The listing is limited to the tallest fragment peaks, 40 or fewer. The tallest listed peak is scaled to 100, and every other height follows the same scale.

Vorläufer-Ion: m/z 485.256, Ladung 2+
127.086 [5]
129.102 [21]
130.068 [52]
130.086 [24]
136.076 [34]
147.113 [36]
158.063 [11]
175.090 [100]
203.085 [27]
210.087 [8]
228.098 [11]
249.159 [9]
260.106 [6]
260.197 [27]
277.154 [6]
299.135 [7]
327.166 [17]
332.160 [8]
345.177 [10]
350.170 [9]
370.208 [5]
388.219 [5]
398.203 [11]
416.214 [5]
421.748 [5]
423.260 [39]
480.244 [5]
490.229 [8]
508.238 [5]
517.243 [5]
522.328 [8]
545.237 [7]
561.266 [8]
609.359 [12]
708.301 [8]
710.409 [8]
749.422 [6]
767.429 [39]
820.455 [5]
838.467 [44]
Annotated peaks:
147.113 → y1 +K
260.197 → y2 +L
423.260 → y3 +Y
522.328 → y4 +V
609.359 → y5 +S
710.409 → y6 +T
767.429 → y7 +G
838.467 → y8 +A
203.085 → b2 +MA
260.106 → b3 +G
129.102 → y1-H2O
130.086 → y1-NH3
749.422 → y7-H2O
820.455 → y8-H2O
175.090 → a2
249.159 → int YL-CO
277.154 → int YL
332.160 → int SVY-H2O
345.177 → int GTSV
350.170 → int SVY
136.076 → immonium Y
Putative peptide: MAGTSVYLK
Confidence in the match: secure, 99%
Competing matches: none close
Modifications: none; Molecular formula: C43H72N10O13S; Calculated monoisotopic mass: 968.5001 Da; Source protein: L-serine dehydratase/L-threonine deaminase (SDS, P20132); Protein's organism: Homo sapiens; Measured neutral mass: 968.497 Da

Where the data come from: Sample origin: Homo sapiens. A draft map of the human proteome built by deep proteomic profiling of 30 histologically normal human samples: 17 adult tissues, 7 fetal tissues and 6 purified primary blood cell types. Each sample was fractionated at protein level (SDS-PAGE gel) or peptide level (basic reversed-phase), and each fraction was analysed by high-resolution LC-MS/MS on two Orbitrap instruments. The sample: clinical group: histologically normal; time: adult; material: liver; extract: basic reversed-phase peptide fractionation; method: basic reversed-phase fractionation, LTQ Orbitrap Elite; fraction: 08. enzyme=trypsin. Dissociation method: HCD.